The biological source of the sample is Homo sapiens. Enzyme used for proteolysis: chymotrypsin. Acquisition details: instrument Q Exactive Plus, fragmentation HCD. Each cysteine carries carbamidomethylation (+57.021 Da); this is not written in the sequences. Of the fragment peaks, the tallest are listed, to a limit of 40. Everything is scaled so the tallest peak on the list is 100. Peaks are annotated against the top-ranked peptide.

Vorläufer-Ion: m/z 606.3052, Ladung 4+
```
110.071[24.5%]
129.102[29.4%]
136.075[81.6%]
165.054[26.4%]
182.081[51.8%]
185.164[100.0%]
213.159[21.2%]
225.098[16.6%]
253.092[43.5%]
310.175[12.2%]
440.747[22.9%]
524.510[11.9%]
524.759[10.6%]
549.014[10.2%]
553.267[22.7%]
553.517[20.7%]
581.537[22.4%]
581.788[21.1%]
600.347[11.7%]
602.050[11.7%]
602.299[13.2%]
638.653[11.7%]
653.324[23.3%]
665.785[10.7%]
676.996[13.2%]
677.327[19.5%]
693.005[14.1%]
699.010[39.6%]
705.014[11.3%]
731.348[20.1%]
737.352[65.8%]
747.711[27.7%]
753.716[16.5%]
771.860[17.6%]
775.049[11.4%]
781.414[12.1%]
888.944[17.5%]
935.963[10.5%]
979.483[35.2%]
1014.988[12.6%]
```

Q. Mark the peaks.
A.
110.071: immonium H
136.075: immonium Y
182.081: y1
185.164: a2
213.159: b2
225.098: HS internal
253.092: DH internal
310.175: y2
440.747: y7 2+
524.510: y18 4+
524.759: y18 4+ 13C
553.267: y19 4+
553.517: y19 4+ 13C
581.537: y20 4+
581.788: y20 4+ 13C
602.050: precursor-NH3 4+
602.299: precursor-NH3 4+ 13C
653.324: y17 3+
699.010: y18 3+
705.014: b19 3+
737.352: y12 2+
747.711: b20 3+
771.860: b14 2+
775.049: y20 3+
781.414: y6
935.963: y16 2+
979.483: y17 2+

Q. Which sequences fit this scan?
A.
  VIDHSGARLGEYEDVSRVEKY | 0.99